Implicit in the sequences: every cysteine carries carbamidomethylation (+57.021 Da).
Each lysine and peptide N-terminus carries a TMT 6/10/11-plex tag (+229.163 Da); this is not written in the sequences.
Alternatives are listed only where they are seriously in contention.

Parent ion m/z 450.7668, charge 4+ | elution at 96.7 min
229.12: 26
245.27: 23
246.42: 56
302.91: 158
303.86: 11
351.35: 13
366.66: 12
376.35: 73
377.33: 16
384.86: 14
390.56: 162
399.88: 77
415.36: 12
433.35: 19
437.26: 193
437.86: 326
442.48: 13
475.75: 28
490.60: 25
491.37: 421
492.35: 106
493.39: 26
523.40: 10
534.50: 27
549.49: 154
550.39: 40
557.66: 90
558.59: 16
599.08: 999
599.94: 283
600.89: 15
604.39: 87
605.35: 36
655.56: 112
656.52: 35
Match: M(ox)LVQTHLQDLK - 99%
Error: +0.0 ppm
Bond coverage: 4 of 10
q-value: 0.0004
Source protein: Septin-1 (SEPTIN1, Q8WYJ6)
Protein positions: 273-283
Protein's organism: Homo sapiens
Observed mass: 1799.038 Da
Order not fixed by the main ion series: M1-L2, V3-Q8
Ion assignments: 376.35 [y1]; 245.27 [y2²⁺]; 604.39 [y3]; 302.91 [y3²⁺]; 437.86 [y9³⁺]; 599.08 [b8²⁺]; 605.35 [y3 M+1]

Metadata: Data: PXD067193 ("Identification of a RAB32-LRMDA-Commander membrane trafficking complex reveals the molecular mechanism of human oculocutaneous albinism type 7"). Source organism: Homo sapiens. Conditions of this sample: material: GFP-trap pulldown from cultured cells; treatment: GFP-trap pull-down; method: TMT 10plex, high-pH fractionated, SPS-MS3, Proteome Discoverer result file. Proteins were proteolysed with trypsin. Fragment ions were generated by CID. Fragment tolerance: 0.5 m/z.